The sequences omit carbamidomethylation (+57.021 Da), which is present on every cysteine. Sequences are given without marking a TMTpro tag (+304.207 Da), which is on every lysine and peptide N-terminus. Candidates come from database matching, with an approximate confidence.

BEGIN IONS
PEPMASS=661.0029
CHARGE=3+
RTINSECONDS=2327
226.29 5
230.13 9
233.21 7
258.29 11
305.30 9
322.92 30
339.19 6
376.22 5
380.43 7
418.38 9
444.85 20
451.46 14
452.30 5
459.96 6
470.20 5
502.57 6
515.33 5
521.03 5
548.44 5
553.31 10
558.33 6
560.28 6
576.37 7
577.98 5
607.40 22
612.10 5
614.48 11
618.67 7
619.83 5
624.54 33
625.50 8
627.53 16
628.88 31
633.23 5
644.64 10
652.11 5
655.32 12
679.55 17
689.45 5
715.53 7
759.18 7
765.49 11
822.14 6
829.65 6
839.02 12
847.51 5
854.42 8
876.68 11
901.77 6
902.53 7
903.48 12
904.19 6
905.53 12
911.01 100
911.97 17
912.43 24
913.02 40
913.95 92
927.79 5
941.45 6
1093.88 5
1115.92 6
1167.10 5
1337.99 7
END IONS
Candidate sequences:
#1 FTAPQEDEDEARLR (very strong)
Formula: C78[13C]7H134N22[15N]2O30
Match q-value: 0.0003
Species: Mus musculus
Residues whose order the peaks leave open: P4-E6, A11-R12
Matched peaks:
258.29: y4(2+)
322.92: y5(2+)
380.43: y6(2+)
444.85: y7(2+)
502.57: y8(2+)
515.33: y4
553.31: b2
612.10: b8(2+)
624.54: b3
625.50: b3 M+1
627.53: y5-NH3
644.64: y5
655.32: precursor-H2O(3+)
679.55: y11(2+)
765.49: y13(2+)
847.51: b12(2+)
904.19: b13(2+)
1093.88: b7

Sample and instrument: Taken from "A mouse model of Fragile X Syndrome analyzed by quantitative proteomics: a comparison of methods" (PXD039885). The origin of the sample is Mus musculus. Conditions of this sample: material: cerebellum; tmt mix: wild type and Fmr1 knockout. Proteolysis: trypsin. MS instrument: Orbitrap Eclipse | fragmentation: HCD. Fragment m/z values are accurate only to about 0.5.